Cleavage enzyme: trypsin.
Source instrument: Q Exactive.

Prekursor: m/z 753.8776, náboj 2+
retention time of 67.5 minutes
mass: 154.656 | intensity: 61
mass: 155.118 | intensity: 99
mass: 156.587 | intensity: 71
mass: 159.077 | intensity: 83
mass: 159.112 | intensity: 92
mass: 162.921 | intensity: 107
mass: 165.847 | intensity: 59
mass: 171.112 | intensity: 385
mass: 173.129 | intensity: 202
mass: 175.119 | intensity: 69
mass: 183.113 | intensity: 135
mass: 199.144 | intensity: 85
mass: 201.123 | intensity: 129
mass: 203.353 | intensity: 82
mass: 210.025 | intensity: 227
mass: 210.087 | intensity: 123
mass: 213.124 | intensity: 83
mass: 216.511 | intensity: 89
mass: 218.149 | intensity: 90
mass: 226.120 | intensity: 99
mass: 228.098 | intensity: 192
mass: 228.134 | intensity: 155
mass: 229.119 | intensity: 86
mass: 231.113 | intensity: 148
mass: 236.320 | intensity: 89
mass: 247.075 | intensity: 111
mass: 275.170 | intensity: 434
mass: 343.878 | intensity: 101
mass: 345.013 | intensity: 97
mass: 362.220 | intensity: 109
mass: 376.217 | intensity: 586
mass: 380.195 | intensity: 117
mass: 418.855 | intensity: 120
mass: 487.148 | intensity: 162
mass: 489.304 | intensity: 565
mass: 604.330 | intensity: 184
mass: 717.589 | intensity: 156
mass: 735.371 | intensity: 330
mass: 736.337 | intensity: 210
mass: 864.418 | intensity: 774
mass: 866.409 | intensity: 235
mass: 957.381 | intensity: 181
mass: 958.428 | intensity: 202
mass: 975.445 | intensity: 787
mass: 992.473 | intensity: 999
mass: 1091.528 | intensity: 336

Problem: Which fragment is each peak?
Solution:
mz,ion
218.149,y2
275.170,y3
376.217,y4
489.304,y5
604.330,y6
735.371,y7
864.418,y8
992.473,y9
1091.528,y10
171.112,b2
228.134,b3
201.123,y2-NH3
975.445,y9-NH3
159.077,internal TG
229.119,internal DL
247.075,internal MD

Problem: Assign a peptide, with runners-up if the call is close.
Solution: GLGSTVQEMDLTGAK, probability 99%

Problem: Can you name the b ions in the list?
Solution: b2 and b3.

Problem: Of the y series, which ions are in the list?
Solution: y2, y3, y4, y5, y6, y7, y8, y9 and y10.

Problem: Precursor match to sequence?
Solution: Calculation gives m/z 753.8771, hence an error of +0.7 ppm.